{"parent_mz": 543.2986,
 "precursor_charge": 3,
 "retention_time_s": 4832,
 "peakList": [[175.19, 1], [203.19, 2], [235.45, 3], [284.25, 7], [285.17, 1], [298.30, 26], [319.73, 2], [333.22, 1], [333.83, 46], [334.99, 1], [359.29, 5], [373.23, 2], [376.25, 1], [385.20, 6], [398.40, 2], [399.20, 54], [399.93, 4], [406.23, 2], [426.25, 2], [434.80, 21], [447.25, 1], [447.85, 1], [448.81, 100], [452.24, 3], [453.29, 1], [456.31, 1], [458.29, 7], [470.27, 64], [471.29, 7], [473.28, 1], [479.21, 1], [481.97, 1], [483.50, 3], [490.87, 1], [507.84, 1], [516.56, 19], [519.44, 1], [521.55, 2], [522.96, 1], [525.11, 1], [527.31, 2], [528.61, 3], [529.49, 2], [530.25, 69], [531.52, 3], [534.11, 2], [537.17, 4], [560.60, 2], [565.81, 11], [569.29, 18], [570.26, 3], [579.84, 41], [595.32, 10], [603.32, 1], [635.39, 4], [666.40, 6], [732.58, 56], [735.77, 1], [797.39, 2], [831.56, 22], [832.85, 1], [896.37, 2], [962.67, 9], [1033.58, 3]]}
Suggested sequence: [TMT6plex]-EVHAMVYVPTPR (99%)
Modified residues: a TMT 6/10/11-plex tag on the N-terminus
Calculated mass: 1626.8755 Da
Explained intensity: 81%
Bonds covered: 8 of 11
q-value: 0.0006
Source protein: Aminoacyl-histidine dipeptidase (PAPYR_8280, A0ABQ8UAY5)
Residues: 263-274
Protein's organism: Paratrimastix pyriformis
Observed mass: 1626.874 Da
Fragment assignments: 298.30 is b3^2; 333.83 is b4^2; 359.29 is b1; 399.20 is b5^2; 448.81 is b6^2; 452.24 is y4-H2O; 453.29 is y4-H2O isotope; 458.29 is b2; 470.27 is y4; 471.29 is y4 isotope; 530.25 is b7^2; 569.29 is y5; 570.26 is y5 isotope; 579.84 is b8^2; 595.32 is b3; 635.39 is y11^2; 666.40 is b4; 732.58 is y6; 831.56 is y7; 962.67 is y8; 1033.58 is y9

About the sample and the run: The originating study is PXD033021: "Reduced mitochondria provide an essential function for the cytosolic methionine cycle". organism=Paratrimastix pyriformis. Experimental condition: material: cells; tmt channels: differential centrifugation subcellular fractions (LOPIT). The peptides come from proteins digested with trypsin. Acquired on Orbitrap Fusion with CID. Fragment masses are of low resolution, good to about 0.5 m/z.